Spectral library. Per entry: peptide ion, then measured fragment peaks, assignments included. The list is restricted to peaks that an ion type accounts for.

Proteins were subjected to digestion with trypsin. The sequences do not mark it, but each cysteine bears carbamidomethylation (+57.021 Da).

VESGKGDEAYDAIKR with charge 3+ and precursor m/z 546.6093
102.055 <2094> [E immonium]; 136.076 <8173> [Y immonium]; 175.119 <7609> [y1+]; 186.123 <2616> [int. GK]; 201.123 <9999> [a2+]; 229.118 <4820> [b2+]
244.170 <923> [y4++]; 273.154 <1512> [int. SGK]; 303.213 <1015> [y2+]; 383.216 <1014> [y6++]; 416.297 <925> [y3+]; 487.334 <5606> [y4+]
569.281 <818> [y10++]; 602.361 <7580> [y5+]; 661.836 <2570> [y12++]; 696.344 <976> [y13-H2O++]; 705.352 <7933> [y13++]; 760.868 <3854> [y14-H2O++]
765.427 <4478> [y6+]; 769.874 <3401> [y14++]; 802.358 <752> [b8+]; 836.460 <2308> [y7+]; 965.496 <826> [y8+]; 966.505 <835> [y8+ iso1]
1080.531 <876> [y9+]; 1137.554 <4393> [y10+]
Conf.: 0.99